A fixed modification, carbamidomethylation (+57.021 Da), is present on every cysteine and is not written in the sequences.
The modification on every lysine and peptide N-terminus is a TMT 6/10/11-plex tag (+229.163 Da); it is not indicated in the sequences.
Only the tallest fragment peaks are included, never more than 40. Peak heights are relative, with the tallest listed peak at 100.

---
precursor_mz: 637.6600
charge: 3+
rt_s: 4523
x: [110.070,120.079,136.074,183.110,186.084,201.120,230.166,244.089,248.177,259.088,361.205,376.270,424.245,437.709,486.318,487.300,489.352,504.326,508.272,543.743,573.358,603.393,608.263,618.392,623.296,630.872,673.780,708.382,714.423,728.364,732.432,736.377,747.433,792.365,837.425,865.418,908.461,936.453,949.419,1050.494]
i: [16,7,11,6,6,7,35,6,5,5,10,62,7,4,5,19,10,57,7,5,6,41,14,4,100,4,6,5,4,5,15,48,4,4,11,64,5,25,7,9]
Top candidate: MFDLEANEEVQK (99%)
PTMs: only the fixed ones | Formula: C78[13C]8H137N17[15N]2O27S | Backbone bonds with an ion: 11 of 11 | Source protein: A-type potassium channel modulatory protein DPP6 (Dpp6, Q9Z218) | Protein positions: 512-523 | Order taken from the database: none
Fragment ions:
- imm F, 120.079
- int(AN), 186.084
- tag ion, 230.166
- int(NE), 244.089
- int(EE), 259.088
- b1, 361.205
- y1, 376.270
- y2-H2O, 486.318
- y2-NH3, 487.300
- y2, 504.326
- b2, 508.272
- y3, 603.393
- b3, 623.296
- a4, 708.382
- y4-H2O, 714.423
- y4, 732.432
- b4, 736.377
- a5, 837.425
- b5, 865.418
- a6, 908.461
- b6, 936.453
- b7, 1050.494

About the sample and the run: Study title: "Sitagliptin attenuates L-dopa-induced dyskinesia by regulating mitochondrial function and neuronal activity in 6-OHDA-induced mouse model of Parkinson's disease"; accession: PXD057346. The sample originates from Mus musculus. Recorded for this sample: run type: fraction series; material: striatum; mixed conditions: vehicle + L-dopa and sitagliptin + L-dopa; fraction: fraction 11. Peptides were generated by digestion with trypsin. Precursors were fragmented using HCD; instrument: Orbitrap Exploris 240.